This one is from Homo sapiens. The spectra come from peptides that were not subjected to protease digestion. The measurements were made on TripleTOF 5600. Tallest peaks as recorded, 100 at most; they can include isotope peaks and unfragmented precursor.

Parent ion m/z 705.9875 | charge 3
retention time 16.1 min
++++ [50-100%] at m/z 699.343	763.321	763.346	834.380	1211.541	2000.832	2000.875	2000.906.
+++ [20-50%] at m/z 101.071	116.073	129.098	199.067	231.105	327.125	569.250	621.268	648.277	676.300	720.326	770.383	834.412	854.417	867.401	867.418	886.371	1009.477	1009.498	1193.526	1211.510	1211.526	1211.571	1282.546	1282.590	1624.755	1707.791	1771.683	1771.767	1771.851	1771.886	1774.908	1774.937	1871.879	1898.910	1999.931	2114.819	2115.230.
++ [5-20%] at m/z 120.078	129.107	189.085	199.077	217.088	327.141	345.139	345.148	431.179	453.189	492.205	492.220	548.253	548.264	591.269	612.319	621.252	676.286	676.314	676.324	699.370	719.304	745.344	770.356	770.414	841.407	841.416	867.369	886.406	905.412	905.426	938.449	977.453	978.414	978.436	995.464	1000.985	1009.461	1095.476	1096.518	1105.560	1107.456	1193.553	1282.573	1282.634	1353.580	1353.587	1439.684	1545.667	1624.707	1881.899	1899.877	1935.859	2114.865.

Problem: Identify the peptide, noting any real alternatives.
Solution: DTQFVRFDSDAASQRM[Oxidation]EP
Posterior probability: 99%

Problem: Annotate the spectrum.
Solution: {"101.07": "imm. Q", "116.07": "y1", "120.08": "imm. F", "189.09": "a2", "199.07": "b2-H2O", "217.09": "b2", "327.13": "b3-H2O", "345.14": "b3", "492.21": "b4", "548.25": "y4", "591.27": "b5", "612.32": "y5-CH4SO", "676.29": "y12-H2O++", "676.31": "y5", "699.34": "y6-CH4SO", "745.34": "y6-H2O", "763.35": "y6", "770.38": "y7-CH4SO", "834.38": "y7", "841.42": "y8-CH4SO", "854.42": "b15-NH3++", "886.41": "y15++", "905.41": "y8", "1000.99": "y17++", "1009.48": "b8", "1096.52": "b9", "1107.46": "y10", "1193.53": "b10-H2O", "1211.53": "b10", "1282.57": "b11", "1353.59": "b12", "1624.76": "y14", "1707.79": "b15-NH3", "1771.77": "y15", "1871.88": "b16", "1881.90": "y16-H2O", "1899.88": "y16", "2000.88": "b17", "2000.91": "y17"}